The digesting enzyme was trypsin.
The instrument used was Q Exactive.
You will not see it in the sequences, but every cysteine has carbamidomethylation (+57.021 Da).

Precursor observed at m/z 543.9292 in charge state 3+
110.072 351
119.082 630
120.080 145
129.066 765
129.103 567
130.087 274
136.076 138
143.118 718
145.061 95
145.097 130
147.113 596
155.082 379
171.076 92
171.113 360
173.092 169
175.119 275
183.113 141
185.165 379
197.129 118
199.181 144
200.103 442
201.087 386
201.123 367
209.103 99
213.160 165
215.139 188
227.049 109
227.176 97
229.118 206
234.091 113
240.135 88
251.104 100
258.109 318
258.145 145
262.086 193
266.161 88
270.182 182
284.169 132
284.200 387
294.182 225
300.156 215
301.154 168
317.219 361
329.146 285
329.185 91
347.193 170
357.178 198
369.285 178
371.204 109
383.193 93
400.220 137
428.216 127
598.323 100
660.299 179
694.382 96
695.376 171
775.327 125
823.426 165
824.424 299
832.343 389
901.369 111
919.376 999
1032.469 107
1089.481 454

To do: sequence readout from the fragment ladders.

The precursor's neutral mass is 1628.766 Da, given m/z 543.9292 and charge 3+.

The y ladder begins at 19.018 (water plus a proton) and is read from the C-terminus:
y1 147.113: +128.095 = K
y2 284.169: +137.056 = H
y3 371.204: +87.035 = S
y 660.299: +289.095 = a gap, not read here
y 775.327: +115.028 = D
y 832.343: +57.016 = G
y 919.376: +87.033 = S
y 1032.469: +113.093 = L/I
y 1089.481: +57.012 = G
Remaining mass between the last y ion and MH+: 540.29 = a gap, not read here

b-ion ladder, read starting at the N-terminus, from a single proton (1.007):
b 129.066: +128.059 = a mass that would fit Q, or A + G
b 200.103: +71.037 = A
b 329.146: +129.043 = E
b 428.216: +99.070 = V
b 598.323: +170.107 = a mass that would fit A + V, or G + L/I

Between the cleavages of b 428.216 and y 1089.481, by the precursor mass: 113.08 = L/I

So far the sequence reads [gap 128.059]AEVLGLSGD[gap 289.095]SHK, with masses in place of the unread parts. L = Leu or Ile.

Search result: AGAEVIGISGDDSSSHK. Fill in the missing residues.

128.059 Da is AG, whose residues add up to 128.059.
289.095 Da is DSS, whose residues add up to 289.091.
Calculated mass 1628.764 Da; observed 1628.766 Da.

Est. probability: 99%
What each peak is: 147.113 (y1); 284.169 (y2); 371.204 (y3); 660.299 (y6); 775.327 (y7); 832.343 (y8); 919.376 (y9); 1032.469 (y10); 1089.481 (y11); 129.066 (b2); 200.103 (b3); 329.146 (b4); 428.216 (b5); 598.323 (b7); 129.103 (y1-H2O); 130.087 (y1-NH3); 266.161 (y2-H2O); 901.369 (y9-H2O); 400.220 (a5); 240.135 (internal GIS-H2O); 258.109 (internal GAE); 258.145 (internal GIS); 270.182 (internal VIG); 284.200 (internal IGI); 300.156 (internal AEV); 357.178 (internal GAEV); 110.072 (imm(H))